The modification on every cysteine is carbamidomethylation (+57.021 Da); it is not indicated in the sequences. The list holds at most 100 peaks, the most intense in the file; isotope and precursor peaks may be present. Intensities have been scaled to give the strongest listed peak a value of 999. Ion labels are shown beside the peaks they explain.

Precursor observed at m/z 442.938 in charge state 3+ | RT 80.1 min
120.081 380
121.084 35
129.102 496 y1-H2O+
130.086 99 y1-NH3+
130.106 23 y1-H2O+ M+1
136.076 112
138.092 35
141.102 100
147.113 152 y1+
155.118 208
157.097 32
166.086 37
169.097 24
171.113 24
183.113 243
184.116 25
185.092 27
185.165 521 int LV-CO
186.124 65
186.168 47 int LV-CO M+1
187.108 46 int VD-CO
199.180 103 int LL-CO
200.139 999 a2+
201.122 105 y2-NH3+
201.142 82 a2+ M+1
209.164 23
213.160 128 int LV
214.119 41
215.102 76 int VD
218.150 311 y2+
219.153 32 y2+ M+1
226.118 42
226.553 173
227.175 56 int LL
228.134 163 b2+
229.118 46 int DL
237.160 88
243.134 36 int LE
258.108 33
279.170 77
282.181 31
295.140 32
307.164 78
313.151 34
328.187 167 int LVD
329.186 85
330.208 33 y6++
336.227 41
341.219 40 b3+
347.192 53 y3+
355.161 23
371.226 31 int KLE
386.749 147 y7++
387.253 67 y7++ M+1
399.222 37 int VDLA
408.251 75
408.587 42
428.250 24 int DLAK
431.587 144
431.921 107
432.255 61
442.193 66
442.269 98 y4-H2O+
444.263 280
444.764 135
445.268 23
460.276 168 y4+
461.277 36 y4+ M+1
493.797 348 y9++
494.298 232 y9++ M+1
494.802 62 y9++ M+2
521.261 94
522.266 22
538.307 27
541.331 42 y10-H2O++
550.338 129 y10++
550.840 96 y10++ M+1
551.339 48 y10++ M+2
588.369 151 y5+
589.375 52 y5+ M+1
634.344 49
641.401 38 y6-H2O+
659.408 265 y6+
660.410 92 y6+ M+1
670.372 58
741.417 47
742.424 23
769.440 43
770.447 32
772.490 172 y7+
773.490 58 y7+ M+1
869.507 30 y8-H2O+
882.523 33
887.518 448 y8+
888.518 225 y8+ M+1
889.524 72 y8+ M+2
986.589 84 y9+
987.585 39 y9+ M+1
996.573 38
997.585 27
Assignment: NLLVDLAKLEAK - 50% / NLLVDIAKLEAK - 50%
The I/L forms fit the peaks equally well.
Precursor neutral mass: 1325.792 Da

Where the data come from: The sample material stems from Fervidobacterium pennivorans DSM 9078. Experimental condition: strain: DSM 9078; genome: CP003260. The digest was prepared with trypsin. The experiment used Orbitrap Exploris 480 as its mass spectrometer.